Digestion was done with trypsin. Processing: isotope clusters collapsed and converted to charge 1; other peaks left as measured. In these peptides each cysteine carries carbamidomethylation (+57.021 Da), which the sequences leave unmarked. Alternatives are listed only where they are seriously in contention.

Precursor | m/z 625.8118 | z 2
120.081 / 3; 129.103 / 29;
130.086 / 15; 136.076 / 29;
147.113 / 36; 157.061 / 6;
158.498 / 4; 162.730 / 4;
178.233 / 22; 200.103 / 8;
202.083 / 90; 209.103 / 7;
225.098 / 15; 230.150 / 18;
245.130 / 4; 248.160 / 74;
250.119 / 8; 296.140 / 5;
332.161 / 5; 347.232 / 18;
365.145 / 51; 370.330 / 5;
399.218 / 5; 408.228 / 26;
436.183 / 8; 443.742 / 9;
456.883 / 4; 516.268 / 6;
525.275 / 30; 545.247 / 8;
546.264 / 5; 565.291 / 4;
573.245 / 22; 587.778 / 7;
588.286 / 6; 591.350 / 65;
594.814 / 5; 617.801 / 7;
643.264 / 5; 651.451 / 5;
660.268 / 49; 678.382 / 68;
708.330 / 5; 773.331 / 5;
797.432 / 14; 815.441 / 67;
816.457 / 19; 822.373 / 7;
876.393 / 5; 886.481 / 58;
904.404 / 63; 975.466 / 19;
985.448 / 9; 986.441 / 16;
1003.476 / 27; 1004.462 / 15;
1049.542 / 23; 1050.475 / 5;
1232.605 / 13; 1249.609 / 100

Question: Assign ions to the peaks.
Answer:
147.11,y1
248.16,y2
347.23,y3
591.35,y5
678.38,y6
815.44,y7
408.23,y7(2+)
886.48,y8
443.74,y8(2+)
1049.54,y9
525.28,y9(2+)
202.08,b2
365.15,b3
436.18,b4
573.25,b5
660.27,b6
904.40,b8
1003.48,b9
129.10,y1-H2O
130.09,y1-NH3
230.15,y2-H2O
797.43,y7-H2O
399.22,y7-H2O(2+)
516.27,y9-H2O(2+)
985.45,b9-H2O
986.44,b9-NH3
545.25,a5
975.47,a9
209.10,internal AH
225.10,internal HS
245.13,internal PF
332.16,internal SPF
120.08,Imm-F
136.08,Imm-Y

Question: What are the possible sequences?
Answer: SNYAHSPFVTK - 0.99

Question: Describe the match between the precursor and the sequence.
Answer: With a calculated m/z of 625.8118, the error comes to -0.1 ppm.

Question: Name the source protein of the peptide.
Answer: Large ribosomal subunit protein mL49 (LOC113503914, A0A7E5WME9, Trichoplusia ni), residues 76 to 86.

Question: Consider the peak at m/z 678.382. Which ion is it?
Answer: The ion y6 gives the peak at m/z 678.382; it corresponds to the last 6 residues (SPFVTK), charge 1+.

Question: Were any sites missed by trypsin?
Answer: None were missed.